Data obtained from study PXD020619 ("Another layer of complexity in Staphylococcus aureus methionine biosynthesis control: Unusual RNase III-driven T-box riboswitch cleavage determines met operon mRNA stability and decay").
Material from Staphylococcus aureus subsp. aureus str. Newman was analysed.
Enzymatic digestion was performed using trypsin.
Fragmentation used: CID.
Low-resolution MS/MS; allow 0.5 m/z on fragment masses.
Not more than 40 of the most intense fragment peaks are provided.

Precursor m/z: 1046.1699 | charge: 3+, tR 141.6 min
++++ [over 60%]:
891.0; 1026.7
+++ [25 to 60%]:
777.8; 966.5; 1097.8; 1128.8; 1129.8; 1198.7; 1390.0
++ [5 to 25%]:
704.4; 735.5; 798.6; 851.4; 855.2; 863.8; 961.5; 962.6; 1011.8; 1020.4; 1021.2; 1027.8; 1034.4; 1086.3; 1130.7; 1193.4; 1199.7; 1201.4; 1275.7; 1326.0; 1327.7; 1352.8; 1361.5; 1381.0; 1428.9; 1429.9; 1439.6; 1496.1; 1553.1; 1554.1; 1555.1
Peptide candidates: {"[+57.0215]-GKENAFFDPNTEMGLTETAYQFTAGVLK": "55%", "another sequence or form": "45%"}
Measured neutral mass: 3135.488 Da
Peak identities: 735.5 [y7], 1026.7 [y9], 1097.8 [y10], 1198.7 [y11], 1327.7 [y12], 1428.9 [y13], 1086.3 [y20(2+)], 704.4 [b6], 851.4 [b7], 966.5 [b8], 798.6 [b14(2+)], 855.2 [b15(2+)], 1326.0 [b23(2+)], 1361.5 [b24(2+)], 1390.0 [b25(2+)], 1128.8 [b20-18(2+)], 1027.8 [y9 13C], 1199.7 [y11 13C], 1429.9 [y13 13C]